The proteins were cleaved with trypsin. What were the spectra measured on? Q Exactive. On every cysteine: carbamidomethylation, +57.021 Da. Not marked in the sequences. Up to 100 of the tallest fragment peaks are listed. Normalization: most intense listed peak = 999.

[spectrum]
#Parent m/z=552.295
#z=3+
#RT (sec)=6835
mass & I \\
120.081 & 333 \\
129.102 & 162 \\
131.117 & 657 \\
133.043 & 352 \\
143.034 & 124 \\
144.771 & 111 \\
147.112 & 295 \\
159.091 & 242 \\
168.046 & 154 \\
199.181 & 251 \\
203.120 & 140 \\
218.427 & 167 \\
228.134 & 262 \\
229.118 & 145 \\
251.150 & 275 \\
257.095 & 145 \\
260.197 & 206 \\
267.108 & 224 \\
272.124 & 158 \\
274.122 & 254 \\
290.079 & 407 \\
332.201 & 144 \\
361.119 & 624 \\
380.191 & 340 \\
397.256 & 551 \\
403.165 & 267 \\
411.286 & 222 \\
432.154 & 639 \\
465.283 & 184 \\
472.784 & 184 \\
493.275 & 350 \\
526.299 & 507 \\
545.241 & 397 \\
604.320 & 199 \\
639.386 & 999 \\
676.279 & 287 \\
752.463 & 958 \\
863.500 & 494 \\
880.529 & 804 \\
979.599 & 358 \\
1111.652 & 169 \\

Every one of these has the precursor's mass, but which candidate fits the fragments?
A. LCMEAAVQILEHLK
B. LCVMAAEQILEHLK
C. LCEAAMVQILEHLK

C fits best. Matched ions (b and y): 10 for A, 8 for B and 12 for C.

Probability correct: 0.99
Peak annotations: 129.102 -> y(1)-H2O, 133.043 -> imm(C(cam)), 147.112 -> y(1), 228.134 -> int(VQ), 251.150 -> int(HL), 260.197 -> y(2), 267.108 -> int(EH), 272.124 -> int(EAA), 274.122 -> b(2), 290.079 -> int(CE), 361.119 -> int(CEA), 380.191 -> int(LEH), 397.256 -> y(3), 403.165 -> b(3), 432.154 -> int(CEAA), 493.275 -> int(ILEH), 526.299 -> y(4), 545.241 -> b(5), 639.386 -> y(5), 676.279 -> b(6), 752.463 -> y(6), 863.500 -> y(7)-NH3, 880.529 -> y(7), 979.599 -> y(8)